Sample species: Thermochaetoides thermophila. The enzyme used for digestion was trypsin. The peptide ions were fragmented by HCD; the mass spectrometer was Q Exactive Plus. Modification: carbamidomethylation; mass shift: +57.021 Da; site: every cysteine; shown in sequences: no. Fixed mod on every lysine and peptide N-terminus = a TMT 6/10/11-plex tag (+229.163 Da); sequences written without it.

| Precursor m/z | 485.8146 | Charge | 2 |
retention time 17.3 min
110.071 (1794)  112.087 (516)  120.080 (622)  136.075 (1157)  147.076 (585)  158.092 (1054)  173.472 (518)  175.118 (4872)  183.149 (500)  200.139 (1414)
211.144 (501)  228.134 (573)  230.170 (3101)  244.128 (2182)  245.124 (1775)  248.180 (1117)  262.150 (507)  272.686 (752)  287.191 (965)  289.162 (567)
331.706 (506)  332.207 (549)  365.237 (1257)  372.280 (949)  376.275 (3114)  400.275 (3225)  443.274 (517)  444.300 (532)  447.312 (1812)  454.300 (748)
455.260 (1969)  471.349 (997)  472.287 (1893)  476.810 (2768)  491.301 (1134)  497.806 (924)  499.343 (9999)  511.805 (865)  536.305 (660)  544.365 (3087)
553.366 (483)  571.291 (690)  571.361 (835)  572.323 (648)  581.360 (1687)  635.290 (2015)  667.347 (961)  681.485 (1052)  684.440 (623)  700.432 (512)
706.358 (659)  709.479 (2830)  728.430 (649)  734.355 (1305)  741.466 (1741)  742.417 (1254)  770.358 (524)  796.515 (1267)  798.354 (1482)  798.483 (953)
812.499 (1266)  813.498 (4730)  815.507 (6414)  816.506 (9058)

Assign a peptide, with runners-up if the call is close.
GIVPLSR (prob. 95%)

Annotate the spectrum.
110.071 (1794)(unknown)  112.087 (516)(Imm-R-NH3)  120.080 (622)(unknown)  136.075 (1157)(unknown)  147.076 (585)(unknown)  158.092 (1054)(y1-NH3)  173.472 (518)(unknown)  175.118 (4872)(y1)  183.149 (500)(unknown)  200.139 (1414)(unknown)
211.144 (501)(unknown)  228.134 (573)(y4-NH3++)  230.170 (3101)(whole tag)  244.128 (2182)(unknown)  245.124 (1775)(y2-NH3)  248.180 (1117)(unknown)  262.150 (507)(y2)  272.686 (752)(unknown)  287.191 (965)(b1)  289.162 (567)(unknown)
331.706 (506)(unknown)  332.207 (549)(unknown)  365.237 (1257)(unknown)  372.280 (949)(a2)  376.275 (3114)(unknown)  400.275 (3225)(b2)  443.274 (517)(unknown)  444.300 (532)(unknown)  447.312 (1812)(unknown)  454.300 (748)(unknown)
455.260 (1969)(y4-NH3)  471.349 (997)(a3)  472.287 (1893)(y4)  476.810 (2768)(precursor-H2O++)  491.301 (1134)(unknown)  497.806 (924)(unknown)  499.343 (9999)(b3)  511.805 (865)(unknown)  536.305 (660)(unknown)  544.365 (3087)(unknown)
553.366 (483)(unknown)  571.291 (690)(unknown)  571.361 (835)(y5)  572.323 (648)(unknown)  581.360 (1687)(unknown)  635.290 (2015)(unknown)  667.347 (961)(unknown)  681.485 (1052)(a5)  684.440 (623)(y6)  700.432 (512)(unknown)
706.358 (659)(unknown)  709.479 (2830)(b5)  728.430 (649)(unknown)  734.355 (1305)(unknown)  741.466 (1741)(unknown)  742.417 (1254)(unknown)  770.358 (524)(unknown)  796.515 (1267)(b6)  798.354 (1482)(unknown)  798.483 (953)(unknown)
812.499 (1266)(unknown)  813.498 (4730)(unknown)  815.507 (6414)(unknown)  816.506 (9058)(unknown)

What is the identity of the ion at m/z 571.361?
The peak at m/z 571.361 comes from y5, that is, the last 5 residues (VPLSR), charge 1+.

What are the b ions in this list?
b1, b2, b3, b5 and b6.

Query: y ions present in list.
y1, y2, y4, y5 and y6.